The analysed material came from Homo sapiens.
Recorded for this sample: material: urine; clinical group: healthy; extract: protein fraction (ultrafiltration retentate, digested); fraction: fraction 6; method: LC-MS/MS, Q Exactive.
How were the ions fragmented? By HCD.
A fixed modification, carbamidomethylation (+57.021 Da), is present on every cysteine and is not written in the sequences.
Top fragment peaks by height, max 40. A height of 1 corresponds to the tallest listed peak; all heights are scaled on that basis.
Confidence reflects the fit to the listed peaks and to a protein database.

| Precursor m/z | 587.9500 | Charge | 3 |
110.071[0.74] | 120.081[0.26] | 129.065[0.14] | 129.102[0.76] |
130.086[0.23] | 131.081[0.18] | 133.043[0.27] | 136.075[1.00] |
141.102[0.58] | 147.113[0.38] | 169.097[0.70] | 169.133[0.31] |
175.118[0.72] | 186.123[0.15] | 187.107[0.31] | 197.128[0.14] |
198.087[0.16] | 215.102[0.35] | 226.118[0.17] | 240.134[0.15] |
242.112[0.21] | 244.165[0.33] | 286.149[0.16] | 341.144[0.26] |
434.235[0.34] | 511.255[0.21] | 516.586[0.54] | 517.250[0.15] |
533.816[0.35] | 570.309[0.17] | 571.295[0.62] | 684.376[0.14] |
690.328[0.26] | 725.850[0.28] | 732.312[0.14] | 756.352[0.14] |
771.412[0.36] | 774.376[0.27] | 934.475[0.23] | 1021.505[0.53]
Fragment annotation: 175.118 -> y(1) +R; 434.235 -> y(4) +STA; 571.295 -> y(5) +H; 286.149 -> y(5)(2+); 684.376 -> y(6) +I; 771.412 -> y(7) +S; 934.475 -> y(8) +Y; 1021.505 -> y(9) +S; 511.255 -> y(9)(2+); 690.328 -> y(13)(2+); 725.850 -> y(14)(2+) +A; 774.376 -> y(15)(2+) +P; 516.586 -> y(15)(3+); 215.102 -> b(2) +VD; 187.107 -> a(2); 129.065 -> int. AG; 141.102 -> int. PA-CO; 169.097 -> int. PA; 226.118 -> int. PAG; 341.144 -> int. DPAG; 110.071 -> imm(H); 136.075 -> imm(Y)
Sequence: VDPAGDSVSYSIHSTAR
Confidence: confident
Not ruled out: none in contention
PTMs: none
Formula: C74H116N22O28
Precursor mass error: -2.7 ppm
Bond coverage: 10 of 16
Protein's organism: Homo sapiens
Residues whose order the peaks leave open: V1-D2, G5-V8, S14-A16